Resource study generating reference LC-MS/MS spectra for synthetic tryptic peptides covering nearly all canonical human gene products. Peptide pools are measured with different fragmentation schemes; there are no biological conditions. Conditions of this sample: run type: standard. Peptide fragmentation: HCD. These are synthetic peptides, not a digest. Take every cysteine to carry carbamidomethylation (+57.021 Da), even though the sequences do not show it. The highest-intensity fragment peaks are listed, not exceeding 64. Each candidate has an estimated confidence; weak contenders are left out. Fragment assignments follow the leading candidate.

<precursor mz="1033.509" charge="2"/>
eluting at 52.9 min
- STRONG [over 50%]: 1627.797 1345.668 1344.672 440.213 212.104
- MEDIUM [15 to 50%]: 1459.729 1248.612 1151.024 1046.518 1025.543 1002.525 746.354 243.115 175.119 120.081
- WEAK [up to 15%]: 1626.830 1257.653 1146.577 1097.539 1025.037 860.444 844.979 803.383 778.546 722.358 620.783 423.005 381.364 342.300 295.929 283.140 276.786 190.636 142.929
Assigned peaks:
175.119,y1
212.104,b2
283.140,int PAN
440.213,b4
722.358,b7
746.354,y6
1146.577,y9
1344.672,y11
1626.830,y14
Peptide: PNLDPANPTTWLANEAWR
Assignment confidence: highly likely
Calculated mass: 2065.0017 Da | Share of listed intensity explained: 34% | Observed mass: 2065.003 Da | Order not shown by the fragments: P1-N2, L3-D4, P5-N7, P8-T9, T10-L12, A13-W17